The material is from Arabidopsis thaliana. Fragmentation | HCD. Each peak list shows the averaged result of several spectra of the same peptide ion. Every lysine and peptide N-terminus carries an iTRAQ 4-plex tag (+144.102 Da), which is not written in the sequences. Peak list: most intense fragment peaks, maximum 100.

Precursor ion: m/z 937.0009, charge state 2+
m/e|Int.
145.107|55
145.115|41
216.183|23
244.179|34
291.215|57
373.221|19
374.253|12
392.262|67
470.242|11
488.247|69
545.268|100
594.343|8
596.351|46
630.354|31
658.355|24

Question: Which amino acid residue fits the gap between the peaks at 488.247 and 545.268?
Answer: They sit 57.021 apart, and that matches glycine (G) (residue mass 57.021).

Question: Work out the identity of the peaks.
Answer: 291.215 y(1) +K; 392.262 y(2) +T; 596.351 y(4) +GF; 244.179 b(1) +V; 373.221 b(2) +E; 488.247 b(3) +D; 545.268 b(4) +G; 658.355 b(5) +I; 374.253 y(2)-18; 216.183 a(1); 630.354 a(5); 145.107 whole tag

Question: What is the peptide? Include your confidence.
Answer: VEDGIFGTSGGIGFTK - 99%

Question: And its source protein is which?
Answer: Photosystem II 22 kDa protein, chloroplastic (PSBS, Q9XF91), residues 72 to 87.

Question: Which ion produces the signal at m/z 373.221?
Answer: m/z 373.221: b(2), the first 2 residues (VE), charge 1+.

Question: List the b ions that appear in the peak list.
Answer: b1, b2, b3, b4 and b5.